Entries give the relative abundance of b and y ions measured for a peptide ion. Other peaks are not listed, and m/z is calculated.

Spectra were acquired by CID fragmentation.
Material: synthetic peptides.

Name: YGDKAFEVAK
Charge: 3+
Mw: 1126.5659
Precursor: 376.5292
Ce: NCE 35
peak_mz: [482.759, 455.719, 454.248, 446.261, 317.218, 491.237, 147.113, 396.734, 535.251, 218.150, 297.168, 332.687, 406.185, 464.214, 221.092, 341.663, 593.329, 664.366, 811.362]
abundance: [100, 35, 26, 23, 17, 14, 12, 7, 7, 6, 6, 6, 6, 6, 4, 4, 4, 3, 1]
ann: ["y9++", "b8++", "y8++", "y4", "y3", "b9++", "y1", "y7++", "b5", "y2", "y5++", "y6++", "b7++", "b4", "b2", "b6++", "y5", "y6", "b7"]

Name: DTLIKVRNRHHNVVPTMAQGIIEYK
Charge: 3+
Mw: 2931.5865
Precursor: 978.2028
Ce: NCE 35
peak_mz: [1312.216, 940.557, 841.982, 1191.153, 1134.611, 1247.695, 1233.717, 1106.100, 1250.645, 1042.071, 1393.748, 921.504, 792.448, 1006.552, 310.176, 552.303, 918.975, 722.408, 850.467, 1349.713, 685.892, 826.515, 1181.632, 1245.679, 439.219, 742.913, 1096.659, 1132.097, 548.833, 890.508, 997.025, 1052.544, 1054.047, 617.362, 665.387, 1153.592, 330.166, 470.782, 526.776, 670.413, 1370.776, 1448.782]
abundance: [100, 66, 51, 46, 44, 38, 27, 24, 24, 19, 19, 18, 17, 11, 9, 9, 8, 6, 6, 6, 5, 5, 5, 5, 4, 4, 4, 4, 3, 3, 3, 3, 3, 2, 2, 2, 1, 1, 1, 1, 1, 1]
ann: ["b23++", "b8", "b14++", "b21++", "b20++", "b22++", "b10", "b19++", "y11", "b18++", "b24++", "y8", "b13++", "b17++", "y2", "y4", "y16++", "y6", "y7", "y12", "b11++", "b7", "y20++", "y21++", "y3", "b12++", "b9", "y19++", "b9++", "b15++", "y17++", "y9", "y18++", "b10++", "y5", "y10", "b3", "b8++", "y9++", "b6", "b11", "y13"]

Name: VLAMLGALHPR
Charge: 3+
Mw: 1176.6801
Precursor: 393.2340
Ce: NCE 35
peak_mz: [483.271, 213.160, 539.813, 447.753, 382.232, 325.690, 272.172, 284.197]
abundance: [100, 12, 8, 6, 4, 2, 1, 1]
ann: ["y9++", "b2", "y10++", "y8++", "y7++", "y6++", "y2", "b3"]

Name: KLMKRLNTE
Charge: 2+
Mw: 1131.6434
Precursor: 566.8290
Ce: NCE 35
peak_mz: [891.472, 502.781, 493.302, 1004.556, 760.431, 446.239, 632.336, 442.779, 476.235, 242.186, 770.507, 884.550, 373.227]
abundance: [100, 80, 37, 37, 27, 20, 20, 17, 13, 10, 10, 10, 7]
ann: ["y7", "y8++", "b8++", "y8", "y6", "y7++", "y5", "b7++", "y4", "b2", "b6", "b7", "b3"]

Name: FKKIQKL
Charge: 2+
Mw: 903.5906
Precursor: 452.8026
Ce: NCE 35
peak_mz: [387.255, 629.434, 379.268, 276.171, 757.529, 501.340, 260.197, 645.408, 517.350, 259.178, 404.266, 773.503]
abundance: [100, 70, 30, 25, 18, 15, 10, 10, 8, 5, 5, 5]
ann: ["b6++", "y5", "y6++", "b2", "y6", "y4", "y2", "b5", "b4", "b4++", "b3", "b6"]

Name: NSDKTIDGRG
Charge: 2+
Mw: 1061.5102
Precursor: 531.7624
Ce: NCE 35
peak_mz: [289.162, 618.321, 774.363, 517.273, 474.741, 494.246, 431.225, 373.711, 746.416, 404.189, 861.442, 202.082, 445.204, 546.252, 317.109, 659.336, 232.140]
abundance: [100, 60, 58, 28, 22, 20, 19, 18, 18, 17, 12, 9, 9, 7, 5, 4, 3]
ann: ["y3", "y6", "b7", "y5", "y9++", "b9++", "y8++", "y7++", "y7", "y4", "y8", "b2", "b4", "b5", "b3", "b6", "y2"]